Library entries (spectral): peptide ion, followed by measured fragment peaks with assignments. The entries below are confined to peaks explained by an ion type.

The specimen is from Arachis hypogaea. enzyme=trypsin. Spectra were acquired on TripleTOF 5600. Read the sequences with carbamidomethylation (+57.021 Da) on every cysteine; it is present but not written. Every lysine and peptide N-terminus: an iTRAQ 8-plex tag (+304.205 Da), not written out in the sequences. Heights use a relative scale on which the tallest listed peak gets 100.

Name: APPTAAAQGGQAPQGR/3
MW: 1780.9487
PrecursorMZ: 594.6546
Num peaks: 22
175.1169 7 y1+
226.1198 15 internal PQ
232.1411 7 y2+
243.1084 8 internal QGG
283.1401 5 internal PQG
305.2120 10 tag ion
343.1754 6 y3-NH3+
367.1986 11 internal PPTA
376.2467 100 b1+
457.2531 22 y4+
473.3029 6 b2+
511.2621 6 y5-NH3+
528.2916 21 y5+
653.3907 14 b4-H2O+
656.3417 5 y6+
713.3698 20 y7+
724.4257 20 b5-H2O+
742.4549 9 b5+
770.4011 33 y8+
813.4695 7 b6+
884.5192 7 b7+
898.4558 12 y9+
Assignment confidence: high, 99%

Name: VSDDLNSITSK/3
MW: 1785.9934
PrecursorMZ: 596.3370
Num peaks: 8
305.2079 51 tag ion
404.2742 72 b1+
451.3158 82 y1+
538.3418 66 y2+
606.3340 45 b3+
639.4049 57 y3+
721.3615 100 b4+
948.4750 19 b6+
Assignment confidence: high, 99%

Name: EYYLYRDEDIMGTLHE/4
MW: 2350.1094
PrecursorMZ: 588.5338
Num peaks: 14
104.0532 8 imm(M)
110.0707 65 imm(H)
136.0751 86 imm(Y)
251.1516 12 internal LH
285.1192 50 y2+
434.2491 45 b1+
538.2682 8 y5-H2O+
556.2766 44 y5+
597.3113 23 b2+
687.3240 20 y6+
760.3840 18 b3+
1478.6560 7 y12+
1551.7152 100 b9+
1664.8239 15 b10+
Assignment confidence: high, 99%

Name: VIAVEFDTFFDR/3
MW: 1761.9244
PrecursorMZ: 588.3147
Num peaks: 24
175.1159 29 y1+
221.1263 8 internal TF-CO
231.1112 11 internal TF-H2O
235.1081 6 internal FD-CO
249.1203 11 internal TF
263.1019 12 internal FD
273.1141 9 y2-NH3+
290.1406 7 y2+
305.2099 18 tag ion
376.2821 13 a1+
404.2788 100 b1+
420.1879 9 y3-NH3+
437.2101 12 y3+
489.3607 4 a2+
517.3640 60 b2+
560.3992 4 a3+
584.2780 12 y4+
685.3283 40 y5+
687.4766 9 b4+
782.3494 4 y6-H2O+
816.5216 10 b5+
947.4434 21 y7+
1058.4648 6 y8-H2O+
1076.4706 14 y8+
Assignment confidence: high, 99%